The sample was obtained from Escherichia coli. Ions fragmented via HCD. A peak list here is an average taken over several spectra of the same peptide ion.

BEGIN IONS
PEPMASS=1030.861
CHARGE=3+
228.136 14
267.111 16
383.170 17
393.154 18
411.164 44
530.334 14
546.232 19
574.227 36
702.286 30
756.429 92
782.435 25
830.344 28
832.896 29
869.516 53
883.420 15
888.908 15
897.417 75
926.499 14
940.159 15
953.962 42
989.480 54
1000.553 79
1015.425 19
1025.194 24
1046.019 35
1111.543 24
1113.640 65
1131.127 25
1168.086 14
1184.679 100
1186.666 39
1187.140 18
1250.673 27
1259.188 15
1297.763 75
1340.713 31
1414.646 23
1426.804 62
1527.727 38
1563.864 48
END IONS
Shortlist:
1. DASHYQQGQGTQLLHEIALMLPELLER	confident, 99%
Molecular formula: C135H216N38O43S
Matched intensity: 92%
Bonds covered: 15 of 26
From protein: Uncharacterized protein YigA (yigA, P23305)
Organism: Escherichia coli
Order taken from the database: D1-H4, G8-Q9, G10-L13, P22-E23, L24-R27
Peaks accounted for: 1184.68 is y10 | 756.43 is y6 | 1000.55 is y8 | 1297.76 is y11 | 897.42 is b16 2+ | 1113.64 is y9 | 1426.80 is y12 | 989.48 is b18 2+ | 869.52 is y7 | 1563.86 is y13 | 411.16 is b4 | 953.96 is b17 2+ | 1527.73 is b14 | 574.23 is b5 | 1046.02 is b19 2+ | 1340.71 is y23 2+ | 702.29 is b6 | 832.90 is b15 2+ | 830.34 is b7 | 1250.67 is y22-NH3 2+ | 1131.13 is y20 2+ | 782.44 is y13 2+ | 1025.19 is precursor-NH3 3+ | 1111.54 is b20 2+ | 1414.65 is b13 | 546.23 is a5 | 1015.43 is b9 | 393.15 is b4-H2O | 383.17 is a4 | 267.11 is HE internal | 1259.19 is y22 2+ | 888.91 is b16-NH3 2+ | 530.33 is y4 | 1168.09 is b21 2+